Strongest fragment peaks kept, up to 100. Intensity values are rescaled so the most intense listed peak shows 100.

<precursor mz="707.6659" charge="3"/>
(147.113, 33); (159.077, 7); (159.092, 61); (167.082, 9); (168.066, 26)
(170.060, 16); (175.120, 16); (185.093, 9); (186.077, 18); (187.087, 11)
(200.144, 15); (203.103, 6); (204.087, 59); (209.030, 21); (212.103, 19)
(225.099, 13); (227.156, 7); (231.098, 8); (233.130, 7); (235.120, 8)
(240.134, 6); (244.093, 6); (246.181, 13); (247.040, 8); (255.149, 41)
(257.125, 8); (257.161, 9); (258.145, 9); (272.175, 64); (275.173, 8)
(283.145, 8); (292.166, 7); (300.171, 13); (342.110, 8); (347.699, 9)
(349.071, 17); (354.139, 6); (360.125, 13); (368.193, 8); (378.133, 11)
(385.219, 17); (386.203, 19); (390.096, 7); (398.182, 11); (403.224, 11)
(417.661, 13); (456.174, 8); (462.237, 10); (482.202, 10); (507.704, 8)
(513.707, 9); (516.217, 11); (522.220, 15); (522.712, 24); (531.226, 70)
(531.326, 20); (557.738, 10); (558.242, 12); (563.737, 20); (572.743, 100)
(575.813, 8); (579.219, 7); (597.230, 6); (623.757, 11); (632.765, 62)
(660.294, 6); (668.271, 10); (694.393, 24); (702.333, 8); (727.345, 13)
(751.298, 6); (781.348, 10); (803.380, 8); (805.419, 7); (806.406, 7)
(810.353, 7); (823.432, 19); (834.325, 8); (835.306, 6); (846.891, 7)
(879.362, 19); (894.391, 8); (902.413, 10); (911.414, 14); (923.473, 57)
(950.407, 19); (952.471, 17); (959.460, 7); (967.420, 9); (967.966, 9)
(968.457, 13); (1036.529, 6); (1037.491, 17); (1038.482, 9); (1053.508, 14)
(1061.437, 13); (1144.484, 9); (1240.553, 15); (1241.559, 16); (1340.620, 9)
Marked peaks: 147.11 is y(1) | 275.17 is y(2) | 403.22 is y(3) | 531.33 is y(4) | 694.39 is y(5) | 347.70 is y(5)^2+ | 823.43 is y(6) | 952.47 is y(7) | 1053.51 is y(8) | 1340.62 is y(11) | 803.38 is y(13)^2+ | 846.89 is y(14)^2+ | 911.41 is y(15)^2+ | 967.97 is y(16)^2+ | 300.17 is b(2) | 781.35 is b(6) | 967.42 is b(8) | 257.16 is y(2)-H2O | 258.15 is y(2)-NH3 | 385.22 is y(3)-H2O | 386.20 is y(3)-NH3 | 805.42 is y(6)-H2O | 806.41 is y(6)-NH3 | 902.41 is y(15)-H2O^2+ | 959.46 is y(16)-NH3^2+ | 879.36 is b(7)-NH3 | 950.41 is b(8)-NH3 | 272.18 is a(2) | 354.14 is int ESH | 482.20 is int ESHQ | 159.09 is immonium W
Match: WLESHQDATTEEYKQQK [confident]
Formula: C92H137N25O33
Calculated monoisotopic mass: 2119.9811 Da
Precursor error: -2.4 ppm
Explained intensity: 32%
Cleavages seen: 14 of 16
Precursor neutral mass: 2119.976 Da

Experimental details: This one is from Trichuris suis. Enzyme: trypsin. The peptides were measured on Q Exactive.